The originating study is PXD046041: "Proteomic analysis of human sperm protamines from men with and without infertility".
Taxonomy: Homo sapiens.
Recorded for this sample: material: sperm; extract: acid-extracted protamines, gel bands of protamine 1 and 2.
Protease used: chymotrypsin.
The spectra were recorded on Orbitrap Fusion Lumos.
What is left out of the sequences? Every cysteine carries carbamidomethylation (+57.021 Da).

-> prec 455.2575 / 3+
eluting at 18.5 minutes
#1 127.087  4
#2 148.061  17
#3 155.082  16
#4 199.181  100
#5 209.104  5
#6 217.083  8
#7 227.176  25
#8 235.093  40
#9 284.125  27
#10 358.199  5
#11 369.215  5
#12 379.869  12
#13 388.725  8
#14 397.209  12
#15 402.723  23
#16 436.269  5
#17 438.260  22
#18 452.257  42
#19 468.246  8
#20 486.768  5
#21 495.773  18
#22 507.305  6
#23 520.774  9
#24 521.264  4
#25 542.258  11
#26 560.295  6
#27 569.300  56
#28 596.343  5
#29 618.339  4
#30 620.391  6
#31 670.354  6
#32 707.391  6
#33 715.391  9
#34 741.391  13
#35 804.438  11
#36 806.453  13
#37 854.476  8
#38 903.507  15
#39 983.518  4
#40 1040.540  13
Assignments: 148.061 [y1 +E], 235.093 [y2 +S], 542.258 [y5 +HAV], 670.354 [y6 +K], 741.391 [y7 +A], 854.476 [y8 +L], 983.518 [y9 +E], 1040.540 [y10 +G], 520.774 [y10++], 569.300 [y11++ +P], 379.869 [y11+++], 227.176 [b2 +LL], 217.083 [y2-H2O], 560.295 [y11-H2O++], 199.181 [a2], 127.087 [internal-PG-CO], 155.082 [internal-PG], 209.104 [internal-HA], 284.125 [internal-PGE], 397.209 [internal-LPGE], 436.269 [internal-KHAV], 468.246 [internal-PGELA], 596.343 [internal-PGELAK]
Candidates:
  LLPGELAKHAVSE (confidence 0.99)
Elemental formula: C61H102N16O19
Calculated mass: 1362.7507 Da
Intensity explained: 67%
Backbone bonds with an ion: 9 of 12
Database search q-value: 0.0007
Specificity: one end was not made by the enzyme